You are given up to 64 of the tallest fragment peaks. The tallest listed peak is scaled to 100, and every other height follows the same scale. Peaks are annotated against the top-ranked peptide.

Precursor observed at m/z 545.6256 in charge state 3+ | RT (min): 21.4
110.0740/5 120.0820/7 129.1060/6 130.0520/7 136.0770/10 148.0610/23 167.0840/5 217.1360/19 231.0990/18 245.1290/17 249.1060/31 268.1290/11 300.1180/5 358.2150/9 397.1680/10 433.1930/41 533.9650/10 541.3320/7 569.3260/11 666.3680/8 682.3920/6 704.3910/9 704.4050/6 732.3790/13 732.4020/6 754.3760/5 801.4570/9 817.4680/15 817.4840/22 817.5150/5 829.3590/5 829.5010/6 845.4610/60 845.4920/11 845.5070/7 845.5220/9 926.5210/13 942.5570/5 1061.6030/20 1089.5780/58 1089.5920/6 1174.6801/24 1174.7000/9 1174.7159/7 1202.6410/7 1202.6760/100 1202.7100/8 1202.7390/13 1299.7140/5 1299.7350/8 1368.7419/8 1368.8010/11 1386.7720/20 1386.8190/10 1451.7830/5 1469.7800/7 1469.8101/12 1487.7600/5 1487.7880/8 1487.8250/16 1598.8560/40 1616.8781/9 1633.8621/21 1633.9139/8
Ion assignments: 148.0610 [y1]; 249.1060 [y2]; 433.1930 [y4]; 569.3260 [b4]; 732.4020 [b5]; 845.4920 [b6]; 942.5570 [b7]; 1089.5920 [b8]; 1202.6760 [b9]; 1299.7350 [b10]; 1386.7720 [b11]; 1487.8250 [b12]; 130.0520 [y1-H2O]; 231.0990 [y2-H2O]; 1368.7419 [b11-H2O]; 1469.8101 [b12-H2O]; 541.3320 [a4]; 704.4050 [a5]; 817.4840 [a6]; 1061.6030 [a8]; 1174.7000 [a9]; 358.2150 [int LPF]; 110.0740 [immonium H]; 120.0820 [immonium F]; 136.0770 [immonium Y]
ID: RKFHYLPFLPSTE
Assignment confidence: 99%
Modifications: none
Elemental formula: C79H115N19O19
Cleavages seen: 9 of 12
Protein: HLA class II histocompatibility antigen, DR alpha chain (HLA-DRA, P01903)
Protein's organism: Homo sapiens
Observed mass: 1633.855 Da
Order taken from the database: R1-H4

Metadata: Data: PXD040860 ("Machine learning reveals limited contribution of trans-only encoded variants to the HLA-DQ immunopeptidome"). This one is from Homo sapiens. Conditions of this sample: run type: fraction series; strain: IHW09072; material: HLA-homozygous B lymphoblastoid cells; medium: RPMI with 15% fetal bovine serum and sodium pyruvate; extract: HLA-DQ-bound peptides (SPVL3 antibody affinity eluate); fraction: RP-HPLC fraction 24. No protease was used to prepare these peptides. The mass spectrometer was TripleTOF 5600.